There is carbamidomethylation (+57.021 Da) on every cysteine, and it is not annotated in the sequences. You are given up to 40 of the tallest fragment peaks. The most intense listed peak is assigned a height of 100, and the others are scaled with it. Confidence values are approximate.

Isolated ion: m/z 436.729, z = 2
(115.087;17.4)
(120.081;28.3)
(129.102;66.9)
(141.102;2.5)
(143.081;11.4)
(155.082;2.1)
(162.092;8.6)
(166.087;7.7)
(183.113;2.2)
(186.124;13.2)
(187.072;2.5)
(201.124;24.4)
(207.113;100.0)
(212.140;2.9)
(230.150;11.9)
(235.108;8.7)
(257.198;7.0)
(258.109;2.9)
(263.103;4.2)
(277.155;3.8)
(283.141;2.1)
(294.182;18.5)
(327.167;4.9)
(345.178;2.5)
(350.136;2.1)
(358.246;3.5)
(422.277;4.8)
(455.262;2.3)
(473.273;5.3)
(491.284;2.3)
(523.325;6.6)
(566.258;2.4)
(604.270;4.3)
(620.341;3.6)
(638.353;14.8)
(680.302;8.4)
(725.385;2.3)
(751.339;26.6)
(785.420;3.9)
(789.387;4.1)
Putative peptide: SFDTKKF
Estimated confidence: secure, 99%
Chemical formula: C41H61N9O12
Calculated monoisotopic mass: 871.4440 Da
Share of listed intensity explained: 54%
Measured neutral mass: 871.443 Da
Specificity: one end was not made by the enzyme
Residues whose order the peaks leave open: none
Fragment matches: Imm-F (120.081), y1 (166.087), a2 (207.113), internal TK-H2O (212.140), internal TK (230.150), b2 (235.108), internal KK (257.198), internal FD (263.103), y2-NH3 (277.155), y2 (294.182), internal DTK-H2O (327.167), internal DTK (345.178), b3 (350.136), internal TKK (358.246), y3 (422.277), internal DTKK (473.273), y4 (523.325), y5-H2O (620.341), y5 (638.353), y6 (785.420)

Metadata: Species: Caenorhabditis elegans. Sample details: strain: syp-4::ha(ie29); gfp::cosa-1(meIs8); genotype: HA-tagged SYP-4, GFP-tagged COSA-1; material: meiotic nuclei from germline; time: young adult (48 hours after L1); medium: peptone-enriched nematode growth medium with E. coli OP50; treatment: bait: anti-HA antibody (SYP-4::HA); extract: anti-HA immunoprecipitation, in-gel digestion. Digested with chymotrypsin.